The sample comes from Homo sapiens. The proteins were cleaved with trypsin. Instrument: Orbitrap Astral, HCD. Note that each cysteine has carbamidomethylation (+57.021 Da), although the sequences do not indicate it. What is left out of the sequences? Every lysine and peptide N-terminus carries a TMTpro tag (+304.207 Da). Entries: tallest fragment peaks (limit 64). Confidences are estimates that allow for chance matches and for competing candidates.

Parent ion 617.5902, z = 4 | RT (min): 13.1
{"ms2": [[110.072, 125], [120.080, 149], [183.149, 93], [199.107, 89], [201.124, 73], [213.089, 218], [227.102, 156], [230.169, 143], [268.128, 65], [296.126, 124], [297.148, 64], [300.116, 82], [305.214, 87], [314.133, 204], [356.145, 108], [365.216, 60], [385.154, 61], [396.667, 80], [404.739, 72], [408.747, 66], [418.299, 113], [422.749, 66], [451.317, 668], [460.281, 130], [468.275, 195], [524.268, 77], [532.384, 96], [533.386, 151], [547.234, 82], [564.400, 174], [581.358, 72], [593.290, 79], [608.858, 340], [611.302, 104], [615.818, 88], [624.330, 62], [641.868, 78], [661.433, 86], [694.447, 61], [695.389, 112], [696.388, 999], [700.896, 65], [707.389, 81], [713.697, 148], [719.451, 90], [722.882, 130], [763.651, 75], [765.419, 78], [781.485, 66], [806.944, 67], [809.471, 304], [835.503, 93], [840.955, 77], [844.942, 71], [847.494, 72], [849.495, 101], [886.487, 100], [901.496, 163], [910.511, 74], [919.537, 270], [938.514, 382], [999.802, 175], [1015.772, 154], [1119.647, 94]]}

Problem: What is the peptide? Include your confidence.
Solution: YIDLEPDTPLSPEELK, probability 0.99

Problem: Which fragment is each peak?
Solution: int. TP 199.107 | int. LS 201.124 | int. EP 227.102 | cleaved tag 305.214 | int. PDT 314.133 | int. PEE 356.145 | y1 451.317 | y5++ 460.281 | b1 468.275 | int. PDTPL 524.268 | y2 564.400 | b2 581.358 | y8++ 608.858 | int. PDTPLS 611.302 | b3 696.388 | y11++ 765.419 | b4 809.471 | y13++ 886.487 | a5 910.511 | y5 919.537 | b5 938.514 | y7 1119.647

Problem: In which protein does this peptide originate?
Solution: Pleckstrin homology domain-containing family A member 6 (PLEKHA6, Q9Y2H5), residues 930 to 945.

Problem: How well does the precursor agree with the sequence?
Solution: Taking 617.5920 as the calculated m/z, the error equals -3.0 ppm.